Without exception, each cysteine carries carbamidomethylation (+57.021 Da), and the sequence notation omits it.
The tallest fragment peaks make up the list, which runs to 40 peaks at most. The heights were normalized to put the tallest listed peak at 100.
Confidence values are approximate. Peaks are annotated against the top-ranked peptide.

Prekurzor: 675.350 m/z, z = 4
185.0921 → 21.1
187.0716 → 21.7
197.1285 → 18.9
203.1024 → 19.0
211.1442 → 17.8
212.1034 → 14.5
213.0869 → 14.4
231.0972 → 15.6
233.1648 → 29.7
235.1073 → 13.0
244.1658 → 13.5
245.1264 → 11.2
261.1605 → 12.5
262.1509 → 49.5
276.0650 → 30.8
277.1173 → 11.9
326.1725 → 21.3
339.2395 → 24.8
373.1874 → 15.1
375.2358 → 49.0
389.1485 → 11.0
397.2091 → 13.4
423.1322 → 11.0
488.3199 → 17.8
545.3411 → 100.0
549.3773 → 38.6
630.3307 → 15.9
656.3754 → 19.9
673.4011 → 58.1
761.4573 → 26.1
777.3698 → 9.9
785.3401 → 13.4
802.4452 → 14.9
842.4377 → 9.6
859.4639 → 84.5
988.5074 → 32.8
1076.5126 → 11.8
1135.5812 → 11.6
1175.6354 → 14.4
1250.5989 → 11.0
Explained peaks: 262.1509 (y(2)+); 375.2358 (y(3)+); 488.3199 (y(4)+); 545.3411 (y(5)+); 673.4011 (y(6)+); 802.4452 (y(7)+); 859.4639 (y(8)+); 988.5074 (y(9)+); 1135.5812 (y(10)+); 1250.5989 (y(11)+); 231.0972 (b(2)+); 245.1264 (y(2)-NH3+); 656.3754 (y(6)-NH3+); 842.4377 (y(8)-NH3+); 213.0869 (b(2)-H2O+); 761.4573 (b(7)-H2O+); 203.1024 (a(2)+); 187.0716 (int(EG)); 197.1285 (int(PV)); 211.1442 (int(PL)); 276.0650 (int(CD)); 277.1173 (int(FE)); 326.1725 (int(PVE)); 339.2395 (int(PLK)); 389.1485 (int(LCD)); 397.2091 (int(PVEA)); 423.1322 (int(CDF)); 549.3773 (int(PLKPI))
Interpretation: ETPLKPIPVEALCDFEGEQGLISR
Conf.: very likely
PTMs: only the fixed ones | Formula: C119H192N30O39S | Backbone bonds with an ion: 11 of 23 | Organism: Homo sapiens

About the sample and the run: Source organism: Homo sapiens. Sample details: material: cell line; strain: OVCAR5. The peptides result from digestion with trypsin. The peptide ions were fragmented by HCD.